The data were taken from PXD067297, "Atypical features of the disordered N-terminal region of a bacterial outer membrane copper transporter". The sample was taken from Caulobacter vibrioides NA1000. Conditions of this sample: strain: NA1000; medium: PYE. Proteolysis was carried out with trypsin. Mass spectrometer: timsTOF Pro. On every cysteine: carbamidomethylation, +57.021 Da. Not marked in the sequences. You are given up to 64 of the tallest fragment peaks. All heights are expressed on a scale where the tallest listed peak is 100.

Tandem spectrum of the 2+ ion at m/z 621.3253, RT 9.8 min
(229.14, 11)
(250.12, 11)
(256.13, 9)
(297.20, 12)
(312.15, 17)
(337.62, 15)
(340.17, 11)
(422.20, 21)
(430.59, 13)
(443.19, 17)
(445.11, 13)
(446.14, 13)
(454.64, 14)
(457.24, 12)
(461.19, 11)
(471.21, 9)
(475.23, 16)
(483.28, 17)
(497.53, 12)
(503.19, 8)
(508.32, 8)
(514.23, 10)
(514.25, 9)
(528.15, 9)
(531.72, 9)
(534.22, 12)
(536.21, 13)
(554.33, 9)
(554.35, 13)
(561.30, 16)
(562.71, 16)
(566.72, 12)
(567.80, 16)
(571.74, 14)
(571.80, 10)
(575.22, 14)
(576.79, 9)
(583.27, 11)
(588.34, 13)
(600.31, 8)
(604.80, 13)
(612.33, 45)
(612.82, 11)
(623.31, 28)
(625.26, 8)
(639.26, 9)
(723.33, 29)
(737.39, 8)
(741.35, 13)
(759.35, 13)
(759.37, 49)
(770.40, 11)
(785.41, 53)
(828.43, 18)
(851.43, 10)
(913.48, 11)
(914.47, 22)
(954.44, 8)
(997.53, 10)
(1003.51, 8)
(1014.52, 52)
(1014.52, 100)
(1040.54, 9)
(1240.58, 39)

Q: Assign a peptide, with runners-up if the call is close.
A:
  VQTQGSSAPAKPA - very high

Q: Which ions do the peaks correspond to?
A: 1014.52 = y11; 785.41 = y9; 759.37 = b8; 612.33 = prec-H2O^2; 567.80 = b12-H2O^2; 741.35 = b8-H2O; 457.24 = b4; 612.82 = prec-NH3^2; 583.27 = b6-H2O; 913.48 = y10; 571.80 = y12^2; 554.33 = y6; 576.79 = b12^2; 256.13 = internal SAP

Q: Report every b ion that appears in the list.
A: b4, b8 and b12.

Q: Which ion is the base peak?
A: You are looking at y11 at m/z 1014.52, which corresponds to the last 11 residues (TQGSSAPAKPA), charge 1+.

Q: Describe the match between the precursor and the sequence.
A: Since the calculated m/z is 621.3279, the error works out to -4.1 ppm.

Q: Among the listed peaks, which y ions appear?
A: y6, y9, y10, y11 and y12.